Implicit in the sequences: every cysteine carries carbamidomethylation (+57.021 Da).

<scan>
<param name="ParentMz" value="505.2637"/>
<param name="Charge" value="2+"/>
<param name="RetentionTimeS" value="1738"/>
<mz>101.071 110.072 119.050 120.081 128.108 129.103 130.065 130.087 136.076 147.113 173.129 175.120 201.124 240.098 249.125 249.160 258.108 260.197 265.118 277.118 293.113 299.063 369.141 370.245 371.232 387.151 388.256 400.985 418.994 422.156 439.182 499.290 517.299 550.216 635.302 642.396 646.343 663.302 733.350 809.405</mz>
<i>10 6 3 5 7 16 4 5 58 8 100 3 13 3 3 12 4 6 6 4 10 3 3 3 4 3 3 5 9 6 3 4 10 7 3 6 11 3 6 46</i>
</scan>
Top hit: TVYEEQLK
Estimated probability: 99%
Mods: none
Molecular formula: C45H72N10O16
Intensity explained: 80%
Bond coverage: 6 of 7
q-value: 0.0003
Source protein: Nuclease SbcCD subunit C (sbcC, Q18AP3)
Order not shown by the fragments: T1-V2
Peak assignments:
173.129,a2
136.076,immonium Y
809.405,y6
129.103,y1-H2O
201.124,b2
646.343,y5
101.071,immonium Q
293.113,internal YE
517.299,y4
147.113,y1
550.216,internal YEEQ
260.197,y2
265.118,internal YE-CO
422.156,internal YEE
130.087,y1-NH3
258.108,internal EQ
499.290,y4-H2O
371.232,y3-NH3
370.245,y3-H2O
388.256,y3
369.141,internal EEQ-H2O
240.098,internal EQ-H2O
387.151,internal EEQ

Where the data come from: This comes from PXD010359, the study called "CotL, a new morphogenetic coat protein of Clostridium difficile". Organism(s): Clostridioides difficile 630. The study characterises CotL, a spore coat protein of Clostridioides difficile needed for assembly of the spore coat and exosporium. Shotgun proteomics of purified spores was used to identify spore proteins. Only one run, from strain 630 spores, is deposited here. Recorded for this sample: strain: 630; material: spores; extract: total spore proteins, urea 8 M. Digestion protease: trypsin. Peptides were fragmented with HCD and the spectra were recorded on Q Exactive HF.